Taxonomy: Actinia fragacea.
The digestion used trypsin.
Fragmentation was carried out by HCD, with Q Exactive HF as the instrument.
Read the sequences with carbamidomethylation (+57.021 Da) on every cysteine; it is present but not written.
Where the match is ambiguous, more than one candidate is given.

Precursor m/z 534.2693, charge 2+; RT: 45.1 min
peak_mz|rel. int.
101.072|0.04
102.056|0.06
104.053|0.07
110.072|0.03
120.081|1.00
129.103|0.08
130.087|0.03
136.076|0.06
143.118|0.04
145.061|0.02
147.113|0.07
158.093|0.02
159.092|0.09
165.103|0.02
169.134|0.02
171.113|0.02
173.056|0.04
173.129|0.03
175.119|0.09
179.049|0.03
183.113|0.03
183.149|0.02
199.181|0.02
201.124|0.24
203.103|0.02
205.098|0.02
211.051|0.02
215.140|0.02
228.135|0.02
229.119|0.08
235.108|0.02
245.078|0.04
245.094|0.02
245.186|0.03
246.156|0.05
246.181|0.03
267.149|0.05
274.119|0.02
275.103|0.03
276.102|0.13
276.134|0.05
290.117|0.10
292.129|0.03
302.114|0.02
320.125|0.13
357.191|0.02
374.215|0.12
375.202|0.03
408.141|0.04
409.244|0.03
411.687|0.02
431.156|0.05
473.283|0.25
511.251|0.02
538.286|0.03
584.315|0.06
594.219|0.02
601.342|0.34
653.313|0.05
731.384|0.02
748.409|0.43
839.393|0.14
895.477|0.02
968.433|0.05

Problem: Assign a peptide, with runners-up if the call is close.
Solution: DGFFQVQAR
Confidence in the match: 0.99

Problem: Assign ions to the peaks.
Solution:
Imm-F	120.081
y_6	748.409
y_5	601.342
y_4	473.283
b_3	320.125
y_3	374.215
y_1	175.119
y_5-NH3	584.315
y_2	246.156
internal-FQ	276.134
Imm-Q	101.072
b_2	173.056
a_3	292.129
internal-FQV	375.202
a_2	145.061
b_3-H2O	302.114
y_3-NH3	357.191
internal-QV	228.135
y_1-NH3	158.093
internal-GF	205.098
y_7	895.477
y_6-NH3	731.384
Likely co-fragmented peptide: VEWDEYVK, charge 2, m/z 534.26; its peaks: y_1 147.113, b_2 229.119, y_2 246.181, y_3 409.244, y_4 538.286, y_5 653.313, y_6 839.393, y_7 968.433